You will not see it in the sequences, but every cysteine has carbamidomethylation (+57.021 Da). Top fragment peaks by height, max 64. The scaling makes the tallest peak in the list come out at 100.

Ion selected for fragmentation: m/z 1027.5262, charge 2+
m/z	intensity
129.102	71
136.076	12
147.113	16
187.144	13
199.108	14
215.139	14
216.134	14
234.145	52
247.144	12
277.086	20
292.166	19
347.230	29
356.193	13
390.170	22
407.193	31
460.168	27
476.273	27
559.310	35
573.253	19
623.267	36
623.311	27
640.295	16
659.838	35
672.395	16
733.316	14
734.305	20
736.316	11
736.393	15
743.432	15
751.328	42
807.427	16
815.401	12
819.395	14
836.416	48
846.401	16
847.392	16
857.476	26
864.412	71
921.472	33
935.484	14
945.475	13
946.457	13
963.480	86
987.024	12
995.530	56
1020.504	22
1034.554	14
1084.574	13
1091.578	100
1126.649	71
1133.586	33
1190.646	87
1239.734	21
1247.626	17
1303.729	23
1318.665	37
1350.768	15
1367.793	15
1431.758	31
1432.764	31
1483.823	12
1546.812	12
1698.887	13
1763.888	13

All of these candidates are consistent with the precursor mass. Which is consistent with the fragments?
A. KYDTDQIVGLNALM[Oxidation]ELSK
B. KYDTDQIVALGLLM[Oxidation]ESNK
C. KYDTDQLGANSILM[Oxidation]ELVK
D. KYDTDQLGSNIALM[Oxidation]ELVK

KYDTDQIVGLNALM[Oxidation]ELSK, candidate A.

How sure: 99%
Fragment matches: 1091.578 (y10) | 1190.646 (y11) | 963.480 (b8) | 129.102 (y1-H2O) | 1126.649 (y11-CH4SO) | 864.412 (b7) | 995.530 (parent-CH4SO²⁺) | 234.145 (y2) | 836.416 (a7) | 751.328 (b6) | 1318.665 (b12) | 623.267 (b5) | 559.310 (y5-CH4SO) | 659.838 (b12²⁺) | 1133.586 (b10) | 921.472 (y8) | 407.193 (b3) | 1432.764 (b13+i) | 1431.758 (b13) | 347.230 (y3) | 623.311 (y5) | 460.168 (internal DTDQ) | 476.273 (y4) | 857.476 (y8-CH4SO) | 1303.729 (y12) | 390.170 (b3-NH3) | 1020.504 (b9) | 1239.734 (y12-CH4SO) | 277.086 (internal M[Oxidation]E) | 734.305 (b6-NH3) | 292.166 (b2) | 1247.626 (b11) | 807.427 (y7) | 672.395 (y6-CH4SO) | 846.401 (b7-H2O) | 147.113 (y1) | 847.392 (b7-NH3) | 1367.793 (y13-CH4SO) | 743.432 (y7-CH4SO) | 736.393 (y6) | 935.484 (a8) | 733.316 (b6-H2O) | 1034.554 (y9) | 216.134 (y2-H2O) | 946.457 (b8-NH3) | 945.475 (b8-H2O) | 356.193 (internal GLNA) | 1698.887 (y16-CH4SO) | 136.076 (imm(Y)) | 1546.812 (y14)